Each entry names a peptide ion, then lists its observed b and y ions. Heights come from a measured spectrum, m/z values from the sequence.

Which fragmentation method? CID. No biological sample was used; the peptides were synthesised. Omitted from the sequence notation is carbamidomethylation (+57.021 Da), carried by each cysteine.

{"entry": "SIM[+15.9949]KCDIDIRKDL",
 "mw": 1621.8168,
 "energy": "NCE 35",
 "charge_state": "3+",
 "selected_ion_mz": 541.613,
 "mz_array": [201.1234, 247.1288, 266.1661, 322.7081, 348.1588, 375.2238, 376.1593, 380.2216, 432.7013, 436.7636, 476.2537, 490.2148, 494.2771, 531.3250, 574.2924, 624.8074, 636.2844, 638.3399, 644.4090, 688.8549, 711.8576, 746.3683, 751.3113, 759.4359, 768.3997, 864.3954, 872.5200, 979.4223],
 "intensity_array": [60, 20, 50, 999, 20, 30, 50, 120, 40, 659, 260, 70, 50, 120, 130, 40, 50, 250, 130, 130, 849, 220, 360, 160, 10, 20, 20, 220],
 "ann": ["b2", "y2", "y4^2", "y5^2", "b3", "y3", "b6^2", "y6^2", "b7^2", "y7^2", "b4", "b8^2", "y8^2", "y4", "y9^2", "b10^2", "b5", "y10^2", "y5", "b11^2", "y11^2", "b12^2", "b6", "y6", "y12^2", "b7", "y7", "b8"]}

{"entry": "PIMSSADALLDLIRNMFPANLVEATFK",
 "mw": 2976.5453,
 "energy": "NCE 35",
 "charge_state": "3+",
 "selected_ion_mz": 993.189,
 "mz_array": [342.1846, 395.2289, 429.2166, 466.2660, 516.2487, 545.3006, 587.2858, 595.3086, 618.8348, 684.3550, 694.3770, 702.3127, 748.9107, 773.3498, 805.9322, 807.4611, 819.4271, 871.4524, 875.9691, 886.4339, 921.5040, 932.5111, 944.9866, 999.5179, 1029.0315, 1046.5667, 1086.0530, 1089.5939, 1103.1086, 1114.5449, 1138.6272, 1142.5951, 1192.1293, 1196.1406, 1227.6289, 1231.6592, 1236.6624, 1256.6505, 1275.1753, 1292.1691, 1318.6913, 1340.7130, 1342.6930, 1367.7028, 1384.2115, 1440.7535, 1481.7457, 1496.8141, 1741.8976, 1888.9659],
 "intensity_array": [42, 21, 32, 32, 11, 74, 21, 32, 32, 32, 53, 64, 117, 42, 170, 74, 138, 223, 42, 53, 96, 149, 266, 21, 11, 181, 21, 723, 159, 42, 191, 42, 32, 266, 32, 244, 191, 11, 213, 32, 446, 42, 21, 53, 999, 64, 32, 11, 21, 21],
 "ann": ["b3", "y3", "b4", "y4", "b5", "y10^2", "b6", "y5", "y11^2", "y12^2", "y6", "b7", "b14^2", "b8", "b15^2", "y7", "y14^2", "b16^2", "y15^2", "b9", "y8", "y16^2", "b17^2", "b10", "b19^2", "y18^2", "b20^2", "y10", "y19^2", "b11", "y20^2", "b21^2", "b22^2", "y21^2", "b12", "y22^2", "y11", "b23^2", "y23^2", "b24^2", "y24^2", "b13", "b25^2", "y12", "y25^2", "y26^2", "y13", "b14", "b16", "b17"]}

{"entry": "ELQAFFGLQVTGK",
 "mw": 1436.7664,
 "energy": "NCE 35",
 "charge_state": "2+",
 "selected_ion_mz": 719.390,
 "mz_array": [243.1339, 305.1819, 371.1925, 404.2504, 425.2451, 442.2296, 498.7793, 532.3090, 534.2979, 589.2980, 598.3271, 645.3930, 654.8691, 702.4145, 736.3665, 793.3879, 849.4828, 906.4720, 996.5513, 1034.5305, 1067.5884, 1133.5990, 1195.6470, 1234.6466, 1291.6681, 1308.7311],
 "intensity_array": [120, 93, 67, 186, 80, 67, 27, 146, 40, 333, 226, 253, 186, 999, 133, 173, 480, 107, 280, 346, 226, 146, 120, 173, 133, 67],
 "ann": ["b2", "y3", "b3", "y4", "y8^2", "b4", "y9^2", "y5", "y10^2", "b5", "y11^2", "y6", "y12^2", "y7", "b6", "b7", "y8", "b8", "y9", "b9", "y10", "b10", "y11", "b11", "b12", "y12"]}

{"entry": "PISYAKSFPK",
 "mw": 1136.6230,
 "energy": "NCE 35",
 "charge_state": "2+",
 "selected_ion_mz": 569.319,
 "mz_array": [211.1441, 244.1656, 298.1761, 391.2340, 461.2395, 464.2504, 478.2660, 496.2660, 520.7924, 532.2766, 606.3610, 660.3715, 677.3981, 747.4036, 840.4614, 894.4720, 927.4935, 991.5247, 1040.5775],
 "intensity_array": [140, 80, 70, 40, 30, 320, 100, 20, 150, 50, 90, 60, 150, 30, 150, 150, 999, 10, 50],
 "ann": ["b2", "y2", "b3", "y3", "b4", "y8^2", "y4", "b9^2", "y9^2", "b5", "y5", "b6", "y6", "b7", "y7", "b8", "y8", "b9", "y9"]}

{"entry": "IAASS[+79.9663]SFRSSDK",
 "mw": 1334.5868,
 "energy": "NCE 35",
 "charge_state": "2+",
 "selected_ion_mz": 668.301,
 "mz_array": [256.1656, 262.1397, 343.1976, 349.1718, 413.7063, 436.2038, 450.7024, 494.2184, 497.2055, 510.1960, 537.7344, 540.7215, 576.2401, 592.3049, 595.2479, 597.2280, 611.7586, 739.3734, 826.4053, 900.3975, 987.4296, 993.4037, 1074.4615, 1080.4358, 1151.4729, 1189.4885, 1222.5100],
 "intensity_array": [140, 80, 60, 60, 20, 230, 10, 30, 50, 50, 50, 100, 999, 250, 150, 30, 619, 100, 400, 180, 40, 100, 80, 70, 60, 280, 10],
 "ann": ["b3", "y2", "b4", "y3", "y7^2", "y4", "b8^2", "b9^2", "y8^2", "b5", "b10^2", "y9^2", "y10^2", "y5", "b11^2", "b6", "y11^2", "y6", "y7", "b8", "b9", "y8", "b10", "y9", "y10", "b11", "y11"]}

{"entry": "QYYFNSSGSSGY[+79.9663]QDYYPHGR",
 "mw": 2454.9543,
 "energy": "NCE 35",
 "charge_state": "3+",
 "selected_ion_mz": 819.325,
 "mz_array": [233.6297, 292.1292, 315.1613, 369.1993, 396.6930, 454.2065, 455.1925, 466.2521, 518.2358, 602.2609, 629.3154, 639.7506, 668.2614, 711.7773, 716.3038, 755.2933, 783.8041, 792.3787, 803.3359, 827.3201, 870.8361, 907.4057, 927.8576, 947.3893, 1001.3918, 1034.4214, 1035.4642, 1082.9235, 1112.9178, 1121.4534, 1141.4286, 1164.4551, 1178.4749, 1278.4939, 1335.5154, 1421.5045, 1422.5474, 1509.5795, 1566.6010, 1664.5901, 1827.6534],
 "intensity_array": [30, 70, 120, 70, 140, 120, 30, 969, 60, 70, 519, 90, 290, 430, 160, 549, 679, 270, 210, 120, 889, 190, 999, 40, 699, 40, 190, 949, 60, 50, 60, 60, 50, 30, 40, 10, 10, 10, 30, 20, 10],
 "ann": ["y4^2", "b2", "y5^2", "y3", "y6^2", "y7^2", "b3", "y4", "y8^2", "b4", "y5", "y9^2", "y10^2", "y11^2", "b5", "y12^2", "y13^2", "y6", "b6", "y14^2", "y15^2", "y7", "y16^2", "b8", "y17^2", "b9", "y8", "y18^2", "b18^2", "b10", "b19^2", "y19^2", "b11", "y9", "y10", "b12", "y11", "y12", "y13", "b14", "b15"]}

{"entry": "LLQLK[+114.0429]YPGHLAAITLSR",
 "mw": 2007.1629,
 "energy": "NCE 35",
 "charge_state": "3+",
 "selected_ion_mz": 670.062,
 "mz_array": [227.1754, 262.1510, 355.2340, 355.7316, 375.2350, 468.3181, 476.2827, 485.7896, 491.2956, 514.3004, 519.8063, 568.3328, 582.8298, 589.3668, 639.3719, 649.8644, 660.4039, 710.4559, 731.4410, 766.9510, 770.9333, 817.4749, 827.4754, 844.5251, 873.5193, 874.0169, 891.5047, 917.5329, 948.0467, 1135.6582],
 "intensity_array": [50, 20, 130, 40, 20, 70, 110, 20, 40, 20, 40, 370, 70, 999, 130, 609, 160, 220, 180, 60, 689, 60, 370, 70, 150, 70, 290, 20, 50, 50],
 "ann": ["b2", "y2", "b3", "b5^2", "y3", "b4", "y4", "b7^2", "y9^2", "b8^2", "y10^2", "y11^2", "b9^2", "y5", "b10^2", "y12^2", "y6", "b5", "y7", "b13^2", "y13^2", "b14^2", "y14^2", "y8", "b6", "b15^2", "y15^2", "b16^2", "y16^2", "y11"]}